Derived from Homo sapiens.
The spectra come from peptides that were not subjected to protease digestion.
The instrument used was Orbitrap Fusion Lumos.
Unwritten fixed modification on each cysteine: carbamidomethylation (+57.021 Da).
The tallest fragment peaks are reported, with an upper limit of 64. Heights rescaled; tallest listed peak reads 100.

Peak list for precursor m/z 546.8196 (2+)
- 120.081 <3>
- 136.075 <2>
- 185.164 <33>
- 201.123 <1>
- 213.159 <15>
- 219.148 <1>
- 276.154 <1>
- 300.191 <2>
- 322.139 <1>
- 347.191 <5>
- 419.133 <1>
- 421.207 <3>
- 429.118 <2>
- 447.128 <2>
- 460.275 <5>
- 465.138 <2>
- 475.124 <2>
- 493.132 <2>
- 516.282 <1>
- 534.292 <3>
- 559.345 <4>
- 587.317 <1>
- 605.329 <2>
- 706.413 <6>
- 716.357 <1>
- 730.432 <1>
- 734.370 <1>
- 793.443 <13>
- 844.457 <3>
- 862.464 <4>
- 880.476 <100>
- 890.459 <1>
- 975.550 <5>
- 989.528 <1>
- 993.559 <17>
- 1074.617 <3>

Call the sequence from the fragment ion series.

For the precursor at m/z 546.8196 in charge state 2+, the neutral mass is 1091.625 Da.

y-ion ladder, read starting at the C-terminus, from H2O plus a proton (19.018):
y2 276.154: +257.136 = a gap (could be A + W, or E + K, or R + T, in either order)
y3 347.191: +71.037 = A
y4 460.275: +113.084 = L/I
y5 559.345: +99.070 = V
y6 706.413: +147.068 = F
y7 793.443: +87.030 = S
y8 880.476: +87.033 = S
y9 993.559: +113.083 = L/I
MH+ minus the last y ion: 99.07 = V

Stepping through the b ions from the N-terminus, beginning from a proton (1.007):
b2 213.159: +212.152 = a gap (could be L/I + V, in either order)
b3 300.191: +87.032 = S
b5 534.292: +234.101 = a gap (could be A + Y, or F + S, or H + P, in either order)

What the steps support is VLSSFVLA[gap 257.136]; they leave the rest open. Any L could be I.

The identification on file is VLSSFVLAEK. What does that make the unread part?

257.136: EK, 257.138 by calculation
Whole peptide: calculated 1091.623 Da, measured 1091.625.

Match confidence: 99%
Peak identities:
immonium F: 120.081
a2: 185.164
internal LS: 201.123
b2: 213.159
y2: 276.154
b3: 300.191
internal SSF: 322.139
y3: 347.191
internal SSFV: 421.207
y4: 460.275
b5-H2O: 516.282
b5: 534.292
y5: 559.345
y6: 706.413
y7: 793.443
y8-H2O: 862.464
y8: 880.476
y9-H2O: 975.550
y9: 993.559